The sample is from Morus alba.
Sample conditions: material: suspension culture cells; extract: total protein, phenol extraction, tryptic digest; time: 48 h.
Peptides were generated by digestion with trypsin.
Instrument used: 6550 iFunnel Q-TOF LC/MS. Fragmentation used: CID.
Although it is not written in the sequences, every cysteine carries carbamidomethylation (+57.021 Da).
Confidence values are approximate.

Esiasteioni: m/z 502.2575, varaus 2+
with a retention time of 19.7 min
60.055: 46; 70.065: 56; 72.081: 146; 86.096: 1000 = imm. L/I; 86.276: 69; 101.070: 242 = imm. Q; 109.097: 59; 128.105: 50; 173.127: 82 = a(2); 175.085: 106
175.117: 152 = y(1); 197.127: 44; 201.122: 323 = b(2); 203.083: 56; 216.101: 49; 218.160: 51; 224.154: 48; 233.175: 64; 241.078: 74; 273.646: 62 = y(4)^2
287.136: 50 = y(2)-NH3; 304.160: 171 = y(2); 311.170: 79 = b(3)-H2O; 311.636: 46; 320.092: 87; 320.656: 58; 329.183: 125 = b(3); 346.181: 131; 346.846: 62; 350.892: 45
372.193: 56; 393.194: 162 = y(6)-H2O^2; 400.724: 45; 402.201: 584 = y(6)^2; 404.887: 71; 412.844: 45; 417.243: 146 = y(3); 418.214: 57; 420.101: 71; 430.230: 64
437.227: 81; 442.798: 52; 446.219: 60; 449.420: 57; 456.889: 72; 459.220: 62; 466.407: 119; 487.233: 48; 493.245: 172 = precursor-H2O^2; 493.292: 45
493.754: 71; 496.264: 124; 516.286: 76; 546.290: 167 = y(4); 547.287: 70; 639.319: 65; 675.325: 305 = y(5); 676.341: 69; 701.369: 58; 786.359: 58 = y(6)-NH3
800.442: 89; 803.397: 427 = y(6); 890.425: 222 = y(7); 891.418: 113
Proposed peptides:
* LSQEEIER (very strong, 99%)
Modifications: none | Calculated monoisotopic mass: 1002.4982 Da | Precursor error: +2.2 ppm | Intensity explained: 59% | Bonds covered: 7 of 7 | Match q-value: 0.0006 | Neutral mass: 1002.500 Da | Stretches of unproven order: none